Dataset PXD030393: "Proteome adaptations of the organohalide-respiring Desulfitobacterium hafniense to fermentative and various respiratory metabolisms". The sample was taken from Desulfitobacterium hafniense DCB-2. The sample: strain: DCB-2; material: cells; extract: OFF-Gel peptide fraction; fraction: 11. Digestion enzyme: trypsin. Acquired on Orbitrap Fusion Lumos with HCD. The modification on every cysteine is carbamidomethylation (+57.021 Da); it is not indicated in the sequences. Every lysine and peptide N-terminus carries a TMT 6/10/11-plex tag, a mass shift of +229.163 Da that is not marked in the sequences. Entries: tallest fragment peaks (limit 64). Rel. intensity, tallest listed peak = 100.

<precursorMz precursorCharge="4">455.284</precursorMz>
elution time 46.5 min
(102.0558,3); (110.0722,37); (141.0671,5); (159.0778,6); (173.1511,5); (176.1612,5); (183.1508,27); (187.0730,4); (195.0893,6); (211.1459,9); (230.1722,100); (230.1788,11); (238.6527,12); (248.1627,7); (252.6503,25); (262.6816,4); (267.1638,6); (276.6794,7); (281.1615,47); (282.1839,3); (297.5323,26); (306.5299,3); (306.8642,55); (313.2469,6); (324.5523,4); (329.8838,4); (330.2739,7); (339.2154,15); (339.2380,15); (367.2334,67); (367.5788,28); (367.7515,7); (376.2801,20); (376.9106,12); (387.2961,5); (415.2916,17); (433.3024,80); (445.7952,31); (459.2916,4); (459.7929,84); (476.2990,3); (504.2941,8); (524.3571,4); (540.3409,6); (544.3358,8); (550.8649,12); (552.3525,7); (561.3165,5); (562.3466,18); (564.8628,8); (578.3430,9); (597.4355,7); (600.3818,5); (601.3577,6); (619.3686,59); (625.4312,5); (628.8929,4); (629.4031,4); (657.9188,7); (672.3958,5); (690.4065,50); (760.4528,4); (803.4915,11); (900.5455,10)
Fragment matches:
  376.2801 y1+ +K
  433.3024 y2+ +G
  562.3466 y3+ +E
  619.3686 y4+ +G
  690.4065 y5+ +A
  803.4915 y6+ +L
  900.5455 y7+ +P
  629.4031 y8++ +K
  657.9188 y9++ +G
  367.2334 b1+ +H
  504.2941 b2+ +H
  252.6503 b2++
  561.3165 b3+ +G
  281.1615 b3++
  459.7929 b4++ +K
  306.8642 b4+++
  339.2154 b5+++ +P
  564.8628 b6++ +L
  376.9106 b6+++
  600.3818 b7++ +A
  628.8929 b8++ +G
  415.2916 y2-H2O+
  544.3358 y3-H2O+
  601.3577 y4-H2O+
  672.3958 y5-H2O+
  339.2380 a1+
  476.2990 a2+
  159.0778 int. GE-CO
  183.1508 int. PL-CO
  187.0730 int. GE
  195.0893 int. HG
  211.1459 int. PL
  282.1839 int. PLA
  552.3525 int. HGK
  625.4312 int. GKPL
  102.0558 imm. E
  110.0722 imm. H
  230.1722 intact tag
Top hit: HHGKPLAGEGK, probability 0.99
Modified residues: only the fixed ones; Elemental formula: C73[13C]12H139N20[15N]3O20; Monoisotopic mass: 1817.0880 Da; Explained intensity: 79%; Bond coverage: 10 of 10; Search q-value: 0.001; Protein: Rqc2 homolog RqcH (rqcH, B8FSE3); Residues: 463-473; Species: Desulfitobacterium hafniense; Precursor neutral mass: 1817.107 Da